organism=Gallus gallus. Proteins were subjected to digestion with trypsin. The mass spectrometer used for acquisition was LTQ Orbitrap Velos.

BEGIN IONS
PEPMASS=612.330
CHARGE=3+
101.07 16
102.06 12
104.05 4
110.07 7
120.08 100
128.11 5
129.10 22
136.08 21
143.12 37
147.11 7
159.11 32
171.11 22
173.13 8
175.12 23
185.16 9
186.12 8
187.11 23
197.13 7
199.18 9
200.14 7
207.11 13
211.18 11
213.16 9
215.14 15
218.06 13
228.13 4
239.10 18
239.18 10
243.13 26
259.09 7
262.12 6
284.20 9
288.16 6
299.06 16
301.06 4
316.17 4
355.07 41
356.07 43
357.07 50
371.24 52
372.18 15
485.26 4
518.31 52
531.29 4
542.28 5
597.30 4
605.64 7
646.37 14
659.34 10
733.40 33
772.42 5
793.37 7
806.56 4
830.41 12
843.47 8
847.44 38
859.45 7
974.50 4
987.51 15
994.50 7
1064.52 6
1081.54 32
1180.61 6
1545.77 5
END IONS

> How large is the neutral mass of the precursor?
M = (m/z − 1.00728) × 3 = 1833.968 Da.

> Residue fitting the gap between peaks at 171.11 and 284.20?
The distance between the peaks is 113.09, which fits the residue mass of leucine or isoleucine (L/I), 113.08.

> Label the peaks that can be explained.
101.07 → Imm-Q
102.06 → Imm-E
120.08 → Imm-F
143.12 → a(2)
159.11 → VS-CO internal
171.11 → b(2)
175.12 → y(1)
185.16 → IV-CO internal
186.12 → y(3)(2+)
187.11 → VS internal
197.13 → PV internal
213.16 → IV internal
215.14 → LE-CO internal
243.13 → LE internal
259.09 → EE internal
262.12 → FN internal
284.20 → b(3)
371.24 → y(3)
372.18 → LEE internal
485.26 → LLEE internal
518.31 → y(4)
542.28 → b(5)
646.37 → y(5)
733.40 → y(6)
830.41 → y(7)-NH3
847.44 → y(7)
994.50 → y(8)
1064.52 → y(9)-NH3
1081.54 → y(9)
1180.61 → y(10)

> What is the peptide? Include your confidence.
GLLEEIVSFNSQFPVR
Est. probability: 0.99